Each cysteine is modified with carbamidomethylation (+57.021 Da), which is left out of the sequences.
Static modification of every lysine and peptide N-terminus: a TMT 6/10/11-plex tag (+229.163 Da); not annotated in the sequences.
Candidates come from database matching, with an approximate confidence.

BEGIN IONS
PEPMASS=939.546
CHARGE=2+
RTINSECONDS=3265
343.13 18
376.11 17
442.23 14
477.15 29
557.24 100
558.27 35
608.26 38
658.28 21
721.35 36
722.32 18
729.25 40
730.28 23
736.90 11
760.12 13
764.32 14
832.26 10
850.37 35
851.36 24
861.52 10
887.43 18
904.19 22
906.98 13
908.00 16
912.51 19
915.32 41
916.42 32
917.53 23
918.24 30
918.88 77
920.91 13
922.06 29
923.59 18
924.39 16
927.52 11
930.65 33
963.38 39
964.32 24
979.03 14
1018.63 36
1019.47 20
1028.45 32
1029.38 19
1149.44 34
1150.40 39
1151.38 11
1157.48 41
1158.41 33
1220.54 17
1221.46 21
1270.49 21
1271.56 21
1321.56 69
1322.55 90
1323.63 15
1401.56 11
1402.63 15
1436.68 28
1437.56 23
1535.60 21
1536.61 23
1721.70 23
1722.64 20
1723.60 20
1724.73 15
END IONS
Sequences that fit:
* LVDTAWLEIMTK | 0.99
Modifications: only the fixed ones
Molecular formula: C81[13C]8H146N16[15N]2O23S
Calculated mass: 1877.0738 Da
Intensity explained: 58%
Bond coverage: 11 of 11
Protein: Tyrosine-protein kinase BAZ1B (BAZ1B, Q9UIG0)
Residues: 102-113
Precursor neutral mass: 1877.077 Da
Order not fixed by the main ion series: none
Peak assignments: b1 = 343.13; y1 = 376.11; b2 = 442.23; y2 = 477.15; b3 = 557.24; b3 isotope = 558.27; y3 = 608.26; b4 = 658.28; y4 = 721.35; y4 isotope = 722.32; b5 = 729.25; b5 isotope = 730.28; y5-H2O = 832.26; y5 = 850.37; y5 isotope = 851.36; b6 = 915.32; p-H2O++ = 930.65; y6 = 963.38; y6 isotope = 964.32; b7 = 1028.45; b7 isotope = 1029.38; y7 = 1149.44; b8 = 1157.48; b8 isotope = 1158.41; y8 = 1220.54; b9 = 1270.49; b9 isotope = 1271.56; y9 = 1321.56; b10 = 1401.56; y10 = 1436.68; y10 isotope = 1437.56; y11 = 1535.60; y11 isotope = 1536.61

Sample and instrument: Sample species: Homo sapiens. The digest was prepared with trypsin. The instrument in this experiment was Orbitrap Fusion Lumos; ions were fragmented by CID. Fragment tolerance: 0.5 m/z.